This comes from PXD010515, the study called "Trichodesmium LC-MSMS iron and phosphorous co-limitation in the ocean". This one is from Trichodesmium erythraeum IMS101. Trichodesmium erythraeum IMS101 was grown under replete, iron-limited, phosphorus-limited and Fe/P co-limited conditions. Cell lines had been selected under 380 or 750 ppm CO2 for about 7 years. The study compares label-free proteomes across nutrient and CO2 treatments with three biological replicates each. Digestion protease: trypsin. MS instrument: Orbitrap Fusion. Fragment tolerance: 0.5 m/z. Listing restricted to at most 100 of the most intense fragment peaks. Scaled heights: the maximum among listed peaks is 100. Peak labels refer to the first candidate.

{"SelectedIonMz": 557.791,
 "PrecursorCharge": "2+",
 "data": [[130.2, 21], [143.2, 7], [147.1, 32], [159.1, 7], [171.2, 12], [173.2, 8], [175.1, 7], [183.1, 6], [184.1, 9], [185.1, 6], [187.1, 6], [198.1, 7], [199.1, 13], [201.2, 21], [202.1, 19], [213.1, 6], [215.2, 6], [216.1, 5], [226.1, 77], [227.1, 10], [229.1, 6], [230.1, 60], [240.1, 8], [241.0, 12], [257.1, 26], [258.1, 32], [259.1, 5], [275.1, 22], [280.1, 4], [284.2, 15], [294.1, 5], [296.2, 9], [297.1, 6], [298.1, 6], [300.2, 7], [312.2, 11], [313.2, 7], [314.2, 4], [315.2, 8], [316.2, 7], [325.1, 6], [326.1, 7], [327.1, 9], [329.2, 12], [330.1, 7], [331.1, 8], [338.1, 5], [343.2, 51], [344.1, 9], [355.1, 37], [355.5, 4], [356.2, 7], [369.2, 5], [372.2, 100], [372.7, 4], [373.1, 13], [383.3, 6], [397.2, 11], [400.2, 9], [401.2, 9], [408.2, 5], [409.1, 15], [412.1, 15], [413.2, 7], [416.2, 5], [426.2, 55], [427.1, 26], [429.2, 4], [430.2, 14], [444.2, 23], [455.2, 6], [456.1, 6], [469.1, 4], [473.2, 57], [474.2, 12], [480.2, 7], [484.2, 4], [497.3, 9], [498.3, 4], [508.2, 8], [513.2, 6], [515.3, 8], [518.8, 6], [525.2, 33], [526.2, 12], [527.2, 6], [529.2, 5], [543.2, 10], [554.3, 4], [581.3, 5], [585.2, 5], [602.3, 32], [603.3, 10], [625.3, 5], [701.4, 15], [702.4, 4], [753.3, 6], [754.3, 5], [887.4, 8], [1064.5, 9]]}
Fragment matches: y1 +Q = 147.1; y2 +Q = 275.1; y3 +P = 372.2; y4 +T = 473.2; b2 +ND = 230.1; b3 +I = 343.2; b4 +T = 444.2; b5 +V = 543.2; y2-H2O = 257.1; y2-NH3 = 258.1; y3-NH3 = 355.1; y4-H2O = 455.2; y5-H2O = 554.3; b2-NH3 = 213.1; b3-H2O = 325.1; b3-NH3 = 326.1; b4-H2O = 426.2; b5-H2O = 525.2; b6-NH3 = 625.3; a3 = 315.2; a4 = 416.2; a5 = 515.3; y4 isotope = 474.2
Peptide: NDITVVTPQQ
Confidence: very strong
Theoretical neutral mass: 1113.5666 Da
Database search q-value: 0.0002
Protein match: Helix-hairpin-helix domain-containing protein (Tery_2786, Q110V7)
Neutral mass: 1113.567 Da
Stretches of unproven order: N1-D2